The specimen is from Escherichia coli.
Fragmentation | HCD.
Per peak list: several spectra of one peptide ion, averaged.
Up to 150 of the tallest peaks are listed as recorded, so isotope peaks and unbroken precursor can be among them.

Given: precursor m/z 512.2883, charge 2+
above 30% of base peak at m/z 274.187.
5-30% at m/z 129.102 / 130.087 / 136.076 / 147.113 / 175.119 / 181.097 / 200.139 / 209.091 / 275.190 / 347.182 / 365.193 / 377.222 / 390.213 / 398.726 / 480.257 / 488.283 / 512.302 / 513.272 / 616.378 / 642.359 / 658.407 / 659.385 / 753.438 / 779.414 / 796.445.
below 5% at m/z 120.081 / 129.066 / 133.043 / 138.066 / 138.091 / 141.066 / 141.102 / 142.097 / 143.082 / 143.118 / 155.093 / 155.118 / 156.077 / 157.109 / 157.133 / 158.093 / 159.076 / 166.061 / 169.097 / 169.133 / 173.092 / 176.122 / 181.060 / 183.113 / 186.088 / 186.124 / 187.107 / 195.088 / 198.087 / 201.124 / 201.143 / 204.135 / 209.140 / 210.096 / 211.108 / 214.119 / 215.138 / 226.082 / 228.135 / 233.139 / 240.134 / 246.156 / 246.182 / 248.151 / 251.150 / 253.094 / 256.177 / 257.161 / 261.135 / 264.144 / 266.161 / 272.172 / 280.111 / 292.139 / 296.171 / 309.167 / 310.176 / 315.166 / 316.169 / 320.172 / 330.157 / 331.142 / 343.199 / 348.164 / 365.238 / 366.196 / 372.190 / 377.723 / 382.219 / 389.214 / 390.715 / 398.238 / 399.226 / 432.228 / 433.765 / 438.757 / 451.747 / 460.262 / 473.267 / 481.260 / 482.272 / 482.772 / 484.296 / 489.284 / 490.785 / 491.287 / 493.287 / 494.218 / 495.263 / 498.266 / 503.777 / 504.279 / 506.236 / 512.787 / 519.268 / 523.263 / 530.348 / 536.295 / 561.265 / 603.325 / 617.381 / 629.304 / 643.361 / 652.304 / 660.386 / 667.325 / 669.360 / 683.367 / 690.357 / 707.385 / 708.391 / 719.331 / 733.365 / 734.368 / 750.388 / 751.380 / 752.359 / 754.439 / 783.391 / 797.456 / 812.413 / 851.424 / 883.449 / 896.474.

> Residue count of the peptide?
The peptide has 8 residues.

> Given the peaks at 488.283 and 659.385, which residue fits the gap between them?
The spacing comes out at 171.102. That corresponds to lysine (K) with carbamylation, residue mass 171.101.

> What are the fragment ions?
y1 at 175.119; y2 at 274.187; y3 at 389.214; y4 at 488.283; y5 at 659.385; y6 at 796.445; y6++ at 398.726; b2 at 228.135; b3 at 365.193; b4 at 536.295; b6 at 750.388; y1-H2O at 157.109; y1-NH3 at 158.093; y2-H2O at 256.177; y2-NH3 at 257.161; y3-NH3 at 372.190; y5-NH3 at 642.359; y6-NH3 at 779.414; y6-NH3++ at 390.213; b2-NH3 at 211.108; b3-H2O at 347.182; b3-NH3 at 348.164; b4-NH3 at 519.268; b6-NH3 at 733.365; a2 at 200.139; p-NH3++ at 503.777; internal LH at 251.150; internal HK(+43.01) at 309.167; internal HK(+43.01)VD at 523.263; y1 isotope at 176.122; a2 isotope at 201.143; y2 isotope at 275.190; b3 isotope at 366.196; y6-NH3++ isotope at 390.715; y6++ isotope at 399.226; y4 isotope at 489.284; p-NH3++ isotope at 504.279; y5-NH3 isotope at 643.361; y5 isotope at 660.386; b6-NH3 isotope at 734.368; b6 isotope at 751.380; y6 isotope at 797.456

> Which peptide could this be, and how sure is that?
NLHK(+43.01)VDVR
Confidence: very high

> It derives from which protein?
Large ribosomal subunit protein uL4 (rplD, P60723), residues 163 to 170.

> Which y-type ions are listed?
y1, y2, y3, y4, y5 and y6.